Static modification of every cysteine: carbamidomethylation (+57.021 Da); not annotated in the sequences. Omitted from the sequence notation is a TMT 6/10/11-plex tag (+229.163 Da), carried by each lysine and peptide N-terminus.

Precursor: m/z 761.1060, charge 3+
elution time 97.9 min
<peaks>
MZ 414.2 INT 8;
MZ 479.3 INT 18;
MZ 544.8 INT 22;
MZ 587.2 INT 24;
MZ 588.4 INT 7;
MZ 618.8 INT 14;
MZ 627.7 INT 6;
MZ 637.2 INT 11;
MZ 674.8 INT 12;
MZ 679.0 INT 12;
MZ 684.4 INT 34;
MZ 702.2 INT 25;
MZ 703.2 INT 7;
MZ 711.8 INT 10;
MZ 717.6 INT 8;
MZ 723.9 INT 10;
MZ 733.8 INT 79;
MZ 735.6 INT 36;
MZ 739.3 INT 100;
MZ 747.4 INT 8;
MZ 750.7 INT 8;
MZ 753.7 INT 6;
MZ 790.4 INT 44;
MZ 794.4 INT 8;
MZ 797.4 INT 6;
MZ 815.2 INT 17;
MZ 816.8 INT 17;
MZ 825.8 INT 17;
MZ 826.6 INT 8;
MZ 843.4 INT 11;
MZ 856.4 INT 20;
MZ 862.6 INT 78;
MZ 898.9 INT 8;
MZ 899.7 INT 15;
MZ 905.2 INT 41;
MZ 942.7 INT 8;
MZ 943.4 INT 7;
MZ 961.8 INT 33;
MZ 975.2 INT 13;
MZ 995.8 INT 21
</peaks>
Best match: GLGPIEEDTILVIDPNK
Certainty: probable
Modified residues: only the fixed ones | Chemical formula: C97[13C]8H175N21[15N]2O32 | Precursor error: -0.9 ppm | Share of listed intensity explained: 33% | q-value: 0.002 | From protein: Peptidyl-glycine alpha-amidating monooxygenase (Pam, P97467) | Location: 553-569 | Neutral mass: 2280.296 Da
Peaks accounted for: b12^2 = 733.8 | b13^2 = 790.4 | b11^2 = 684.4 | y4 = 702.2 | y3 = 587.2 | y5 = 815.2 | b10-18^2 = 618.8 | y10^2 = 679.0 | y3 iso1 = 588.4 | y4 iso1 = 703.2 | b10^2 = 627.7 | y5-18 = 797.4

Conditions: Taxon: Mus musculus. Digestion enzyme: trypsin. Precursors were fragmented using CID. The fragment scans are low resolution (about ±0.5 m/z).